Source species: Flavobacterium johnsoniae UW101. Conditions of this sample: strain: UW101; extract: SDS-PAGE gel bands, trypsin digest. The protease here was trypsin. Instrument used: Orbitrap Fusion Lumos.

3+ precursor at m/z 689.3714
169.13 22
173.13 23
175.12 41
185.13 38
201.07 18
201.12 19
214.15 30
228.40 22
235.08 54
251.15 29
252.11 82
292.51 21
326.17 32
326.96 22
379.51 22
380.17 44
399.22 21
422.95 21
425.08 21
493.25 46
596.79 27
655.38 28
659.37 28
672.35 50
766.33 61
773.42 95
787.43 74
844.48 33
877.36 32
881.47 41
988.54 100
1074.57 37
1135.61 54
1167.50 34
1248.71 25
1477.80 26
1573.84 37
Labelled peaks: y1 +R = 175.12; y5 = 659.37; y6 +N = 773.42; y8 +SK = 988.54; y9 +F = 1135.61; y13²⁺ = 787.43; b2 +NH = 252.11; b3 +Q = 380.17; b4 +I = 493.25; b2-NH3 = 235.08; b6-NH3 = 672.35; internal PVE = 326.17
Likeliest peptide: NHQIPVEIFSKNELLER (confidence 99%)
Formula: C92H148N26O28
Share of listed intensity explained: 50%
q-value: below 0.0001
Source protein: Phosphoribosylglycinamide formyltransferase (purN, A5FKU6)
Organism: Flavobacterium johnsoniae